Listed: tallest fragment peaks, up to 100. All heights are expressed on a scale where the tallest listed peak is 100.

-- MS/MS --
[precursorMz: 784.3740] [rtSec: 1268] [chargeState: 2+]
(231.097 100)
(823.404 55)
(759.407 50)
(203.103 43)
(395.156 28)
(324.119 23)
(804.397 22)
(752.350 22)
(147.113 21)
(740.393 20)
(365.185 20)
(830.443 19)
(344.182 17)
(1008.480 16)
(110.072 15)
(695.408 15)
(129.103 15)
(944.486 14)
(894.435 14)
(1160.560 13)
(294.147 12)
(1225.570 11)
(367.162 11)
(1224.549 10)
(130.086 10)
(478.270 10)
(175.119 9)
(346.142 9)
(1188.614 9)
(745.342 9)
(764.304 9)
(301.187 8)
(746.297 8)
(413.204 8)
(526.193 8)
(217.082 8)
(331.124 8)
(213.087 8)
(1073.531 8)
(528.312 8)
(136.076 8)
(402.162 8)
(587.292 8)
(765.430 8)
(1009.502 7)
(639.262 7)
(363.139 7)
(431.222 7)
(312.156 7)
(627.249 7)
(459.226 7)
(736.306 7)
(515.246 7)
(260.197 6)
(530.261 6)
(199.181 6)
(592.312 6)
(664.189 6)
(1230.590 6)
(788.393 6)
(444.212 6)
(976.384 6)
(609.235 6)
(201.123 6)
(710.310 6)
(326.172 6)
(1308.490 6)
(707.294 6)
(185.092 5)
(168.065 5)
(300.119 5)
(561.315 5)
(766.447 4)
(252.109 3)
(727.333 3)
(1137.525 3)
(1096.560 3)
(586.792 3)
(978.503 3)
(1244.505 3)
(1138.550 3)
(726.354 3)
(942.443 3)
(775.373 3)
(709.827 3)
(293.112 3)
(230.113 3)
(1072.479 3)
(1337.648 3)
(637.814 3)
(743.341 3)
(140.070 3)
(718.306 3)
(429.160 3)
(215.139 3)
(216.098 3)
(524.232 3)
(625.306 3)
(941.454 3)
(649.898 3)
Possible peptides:
1. TELSENAPTM[Oxidation]IAM[Oxidation]K 99%
Calculated mass: 1566.7269 Da; Error: +4.1 ppm; Share of listed intensity explained: 55%; Bond coverage: 12 of 13; Residues whose order the peaks leave open: T1-E2
Assigned peaks:
231.10 → b2+
823.40 → y7+
759.41 → y7-CH4SO+
203.10 → a2+
147.11 → y1+
365.19 → y3+
830.44 → y8-CH4SO+
344.18 → b3+
1008.48 → y9+
129.10 → y1-H2O+
944.49 → y9-CH4SO+
894.44 → y8+
1160.56 → y11-CH4SO+
294.15 → y2+
1224.55 → y11+
130.09 → y1-NH3+
478.27 → y4+
346.14 → PTM[Oxidation] internal
745.34 → b7+
301.19 → y3-CH4SO+
413.20 → b4-H2O+
331.12 → SEN internal
213.09 → b2-H2O+
1073.53 → y10-CH4SO+
402.16 → SENA internal
459.23 → PTM[Oxidation]I internal
530.26 → PTM[Oxidation]IA internal
444.21 → LSEN internal
326.17 → b3-H2O+
727.33 → b7-H2O+
1137.53 → y10+
726.35 → y6+
775.37 → precursor-H2O++
1072.48 → b10-H2O+
1337.65 → y12+
625.31 → y5+

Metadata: Digestion enzyme: trypsin. Data acquired on Q Exactive.